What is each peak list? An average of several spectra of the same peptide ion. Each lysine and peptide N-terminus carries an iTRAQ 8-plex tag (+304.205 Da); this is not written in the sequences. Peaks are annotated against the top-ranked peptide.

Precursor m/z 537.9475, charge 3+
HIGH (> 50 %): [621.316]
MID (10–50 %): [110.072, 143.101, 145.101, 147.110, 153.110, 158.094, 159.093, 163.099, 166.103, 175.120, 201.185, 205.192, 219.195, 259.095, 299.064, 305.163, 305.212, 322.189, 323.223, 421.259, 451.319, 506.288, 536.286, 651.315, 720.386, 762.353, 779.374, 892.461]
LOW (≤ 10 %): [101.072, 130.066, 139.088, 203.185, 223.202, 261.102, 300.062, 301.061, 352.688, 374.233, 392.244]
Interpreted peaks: y1 = 175.120 | y2 = 322.189 | y3 = 421.259 | y4 = 536.286 | y5 = 651.315 | y6 = 779.374 | y7 = 892.461 | b1 = 392.244 | b2 = 506.288 | b3 = 621.316 | b4 = 720.386 | y1-NH3 = 158.094 | y2-NH3 = 305.163 | y6-NH3 = 762.353 | imm(Q) = 101.072 | tag ion = 305.212
ID: SNDVIQDDVFR, very strong, 99%
Matched intensity: 48%; Bond coverage: 10 of 10; Protein match: D-lactate dehydrogenase (ldhA, P52643); Protein positions: 272-282; Species: Escherichia coli; Residues whose order the peaks leave open: none

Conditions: Taxonomy: Escherichia coli. Method used for fragmentation: HCD.